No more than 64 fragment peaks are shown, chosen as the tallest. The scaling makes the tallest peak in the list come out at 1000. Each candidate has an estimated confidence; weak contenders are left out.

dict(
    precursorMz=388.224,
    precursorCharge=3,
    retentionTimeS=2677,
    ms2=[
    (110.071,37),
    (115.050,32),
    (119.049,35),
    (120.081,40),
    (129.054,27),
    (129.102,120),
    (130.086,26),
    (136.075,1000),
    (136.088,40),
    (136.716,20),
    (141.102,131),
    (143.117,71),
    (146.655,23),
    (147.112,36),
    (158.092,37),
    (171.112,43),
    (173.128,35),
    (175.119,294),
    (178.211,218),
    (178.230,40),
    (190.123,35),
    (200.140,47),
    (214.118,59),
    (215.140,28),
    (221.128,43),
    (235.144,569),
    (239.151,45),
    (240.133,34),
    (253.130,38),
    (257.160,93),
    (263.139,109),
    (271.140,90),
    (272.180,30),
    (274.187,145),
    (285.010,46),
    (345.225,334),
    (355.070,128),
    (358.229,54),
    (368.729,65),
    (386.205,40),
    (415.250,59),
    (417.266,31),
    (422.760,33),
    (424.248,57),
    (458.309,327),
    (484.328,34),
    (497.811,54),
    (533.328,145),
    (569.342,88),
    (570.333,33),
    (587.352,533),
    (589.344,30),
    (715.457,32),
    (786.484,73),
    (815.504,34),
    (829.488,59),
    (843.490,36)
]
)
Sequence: YVAK[GG]ELAVR
Confidence in the match: 0.99
Modified residues: a diglycine remnant of ubiquitin on K4
Molecular formula: C52H87N15O15
Calculated monoisotopic mass: 1161.6506 Da
Bonds covered: 7 of 8
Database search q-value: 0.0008
Protein match: Delta(14)-sterol reductase LBR (LBR, Q14739)
Position in protein: 187-195
Organism: Homo sapiens
Precursor neutral mass: 1161.650 Da
Order not fixed by the main ion series: Y1-V2
Peak identities: 136.075 [Y immonium] | 143.117 [int(VA-CO)] | 158.092 [y1-NH3] | 171.112 [int(VA)] | 175.119 [y1] | 235.144 [a2] | 257.160 [y2-NH3] | 263.139 [b2] | 274.187 [y2] | 345.225 [y3] | 415.250 [y6(2+)] | 458.309 [y4] | 569.342 [y5-H2O] | 587.352 [y5] | 829.488 [y6]

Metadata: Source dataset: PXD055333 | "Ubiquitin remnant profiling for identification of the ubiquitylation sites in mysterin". The sample material stems from Homo sapiens. Conditions of this sample: strain: HEK293T; material: cells; genotype: mysterin ATPase mutant (K2426A/K2775A) overexpression; extract: K-ε-GG ubiquitin remnant peptide enrichment. Enzyme used for proteolysis: trypsin. Acquired on Orbitrap Fusion Lumos with HCD.